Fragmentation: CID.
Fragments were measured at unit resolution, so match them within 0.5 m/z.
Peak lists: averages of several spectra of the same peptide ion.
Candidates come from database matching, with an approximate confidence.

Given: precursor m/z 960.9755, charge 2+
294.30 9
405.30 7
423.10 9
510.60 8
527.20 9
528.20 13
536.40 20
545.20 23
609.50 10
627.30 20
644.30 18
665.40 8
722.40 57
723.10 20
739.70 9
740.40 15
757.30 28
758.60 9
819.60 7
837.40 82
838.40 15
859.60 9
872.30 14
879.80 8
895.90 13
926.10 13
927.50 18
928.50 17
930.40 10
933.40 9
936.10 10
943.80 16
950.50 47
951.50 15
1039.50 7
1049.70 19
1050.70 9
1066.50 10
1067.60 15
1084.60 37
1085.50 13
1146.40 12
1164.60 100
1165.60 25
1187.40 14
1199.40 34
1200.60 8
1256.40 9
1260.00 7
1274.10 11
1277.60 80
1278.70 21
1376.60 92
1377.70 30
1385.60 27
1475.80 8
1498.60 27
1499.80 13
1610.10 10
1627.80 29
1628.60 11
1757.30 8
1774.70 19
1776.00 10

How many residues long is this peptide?
The peptide has 17 residues.

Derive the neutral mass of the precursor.
Result 1919.936 Da; calc: (m/z − 1.00728) × 2.

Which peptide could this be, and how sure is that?
1) SDENVVIDVLDGELEFK (0.99)

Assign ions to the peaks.
- y2, 294.30
- y3, 423.10
- y4, 536.40
- y5, 665.40
- y6, 722.40
- y7, 837.40
- y8, 950.50
- y9, 1049.70
- y10, 1164.60
- y11, 1277.60
- y12, 1376.60
- y13, 1475.80
- b5, 545.20
- b6, 644.30
- b7, 757.30
- b8, 872.30
- b10, 1084.60
- b11, 1199.40
- b13, 1385.60
- b14, 1498.60
- b15, 1627.80
- b16, 1774.70
- y3-H2O, 405.30
- b5-H2O, 527.20
- b5-NH3, 528.20
- b6-NH3, 627.30
- b7-NH3, 740.40
- b10-H2O, 1066.50
- b10-NH3, 1067.60
- y7 isotope, 838.40
- y8 isotope, 951.50
- y9 isotope, 1050.70
- b10 isotope, 1085.50
- y10 isotope, 1165.60
- b11 isotope, 1200.60
- y11 isotope, 1278.70
- y12 isotope, 1377.70

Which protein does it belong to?
Heat shock protein 78, mitochondrial (hsp78, O74402), residues 774 to 790.

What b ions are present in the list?
b5, b6, b7, b8, b10, b11, b13, b14, b15 and b16.

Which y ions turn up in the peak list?
y2, y3, y4, y5, y6, y7, y8, y9, y10, y11, y12 and y13.